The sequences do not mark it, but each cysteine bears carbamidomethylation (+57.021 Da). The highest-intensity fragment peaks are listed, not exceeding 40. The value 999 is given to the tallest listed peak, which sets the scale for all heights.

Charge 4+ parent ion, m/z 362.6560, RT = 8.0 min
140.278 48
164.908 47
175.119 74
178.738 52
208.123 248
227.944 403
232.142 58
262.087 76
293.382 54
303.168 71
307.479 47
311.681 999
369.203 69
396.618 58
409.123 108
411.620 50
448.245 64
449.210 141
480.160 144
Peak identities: y1 (175.119), y5(3+) (208.123), y2 (232.142), b2 (262.087), y5-NH3(2+) (303.168), y5(2+) (311.681), y3 (369.203), b3 (409.123), PRHG internal (448.245), y7(2+) (449.210), b4 (480.160)
Suggested sequence: NM(+15.99)M(+15.99)AACDPRHGR
P(correct): 0.99
Close rivals: none
PTMs: oxidation on M2 and oxidation on M3
Chemical formula: C54H90N22O19S3
Precursor error: +2.4 ppm
Backbone bonds with an ion: 8 of 11
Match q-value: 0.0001
Neutral mass: 1446.595 Da
Stretches of unproven order: N1-M2, C6-D7, P8-R9

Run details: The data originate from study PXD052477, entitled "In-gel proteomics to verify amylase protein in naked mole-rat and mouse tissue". The study's record names Mus musculus and Heterocephalus glaber. Enzyme: trypsin. Peptides were fragmented with HCD and the spectra were recorded on Orbitrap Exploris 480.